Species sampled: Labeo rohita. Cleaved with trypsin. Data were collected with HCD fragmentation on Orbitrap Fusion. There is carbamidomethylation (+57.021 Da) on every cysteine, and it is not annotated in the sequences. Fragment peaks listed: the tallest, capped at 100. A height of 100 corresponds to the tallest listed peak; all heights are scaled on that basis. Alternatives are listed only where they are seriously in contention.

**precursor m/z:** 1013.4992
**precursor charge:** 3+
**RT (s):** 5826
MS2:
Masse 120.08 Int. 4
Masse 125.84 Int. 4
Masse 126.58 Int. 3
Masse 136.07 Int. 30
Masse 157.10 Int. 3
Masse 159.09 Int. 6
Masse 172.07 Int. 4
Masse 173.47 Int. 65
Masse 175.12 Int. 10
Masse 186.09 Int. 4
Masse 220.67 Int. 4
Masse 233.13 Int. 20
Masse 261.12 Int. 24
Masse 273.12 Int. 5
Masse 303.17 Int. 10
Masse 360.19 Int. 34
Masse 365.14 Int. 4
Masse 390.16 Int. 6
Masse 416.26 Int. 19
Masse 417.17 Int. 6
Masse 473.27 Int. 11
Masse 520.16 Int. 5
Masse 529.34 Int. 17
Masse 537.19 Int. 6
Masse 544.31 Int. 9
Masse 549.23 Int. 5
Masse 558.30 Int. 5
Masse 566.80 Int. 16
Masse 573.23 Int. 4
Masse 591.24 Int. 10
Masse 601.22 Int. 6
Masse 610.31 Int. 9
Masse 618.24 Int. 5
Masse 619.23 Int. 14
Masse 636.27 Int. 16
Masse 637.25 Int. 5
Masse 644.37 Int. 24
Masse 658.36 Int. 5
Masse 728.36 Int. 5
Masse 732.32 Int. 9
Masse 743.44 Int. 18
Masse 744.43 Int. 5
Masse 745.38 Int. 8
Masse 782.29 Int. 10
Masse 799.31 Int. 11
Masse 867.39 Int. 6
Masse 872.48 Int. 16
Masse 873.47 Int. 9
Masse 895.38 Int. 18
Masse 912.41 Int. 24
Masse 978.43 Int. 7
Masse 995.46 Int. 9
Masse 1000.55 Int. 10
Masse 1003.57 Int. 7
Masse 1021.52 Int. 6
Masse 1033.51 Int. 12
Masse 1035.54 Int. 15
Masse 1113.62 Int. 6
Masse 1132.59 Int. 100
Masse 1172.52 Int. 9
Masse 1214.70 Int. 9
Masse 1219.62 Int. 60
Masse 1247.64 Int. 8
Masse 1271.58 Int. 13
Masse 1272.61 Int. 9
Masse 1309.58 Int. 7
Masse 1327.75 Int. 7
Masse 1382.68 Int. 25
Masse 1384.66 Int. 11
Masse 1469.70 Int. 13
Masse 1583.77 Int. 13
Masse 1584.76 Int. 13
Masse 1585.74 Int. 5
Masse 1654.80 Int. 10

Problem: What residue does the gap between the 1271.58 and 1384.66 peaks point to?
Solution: They sit 113.08 apart, and that matches leucine or isoleucine (L/I) (residue mass 113.08).

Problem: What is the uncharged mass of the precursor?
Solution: By the relation M = (m/z − 1.00728) × 3, M is 3037.476 Da.

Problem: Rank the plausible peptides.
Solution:
#1 YSDGNVYIPYVIANSYSPYEVDIIQR	secure

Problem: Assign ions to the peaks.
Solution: Imm-Y = 136.07, int(GN) = 172.07, y1 = 175.12, int(AN) = 186.09, int(PY-CO) = 233.13, int(PY) = 261.12, int(ANS) = 273.12, y2 = 303.17, int(PYV) = 360.19, int(NSY) = 365.14, int(PYE) = 390.16, y3 = 416.26, int(VYIP) = 473.27, b5-NH3 = 520.16, y4 = 529.34, b5 = 537.19, int(PYVIA) = 544.31, y9 2+ = 566.80, y10 2+ = 610.31, b6-H2O = 618.24, b6-NH3 = 619.23, y5 = 644.37, y6 = 743.44, b7-NH3 = 782.29, b7 = 799.31, y7 = 872.48, b8-NH3 = 895.38, b8 = 912.41, y8 = 1035.54, y9 = 1132.59, b10 = 1172.52, y10 = 1219.62, b11 = 1271.58, y11 = 1382.68, b12 = 1384.66, y12 = 1469.70, y13 = 1583.77, y13 M+1 = 1584.76, y14 = 1654.80

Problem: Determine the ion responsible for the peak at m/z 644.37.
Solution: m/z 644.37, ion y5, the last 5 residues (DIIQR), charge 1+.

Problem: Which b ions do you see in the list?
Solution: b5, b7, b8, b10, b11 and b12.

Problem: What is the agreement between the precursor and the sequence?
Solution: Expected m/z 1013.4976; deviation +1.6 ppm.

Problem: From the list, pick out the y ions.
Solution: y1, y2, y3, y4, y5, y6, y7, y8, y9, y10, y11, y12, y13 and y14.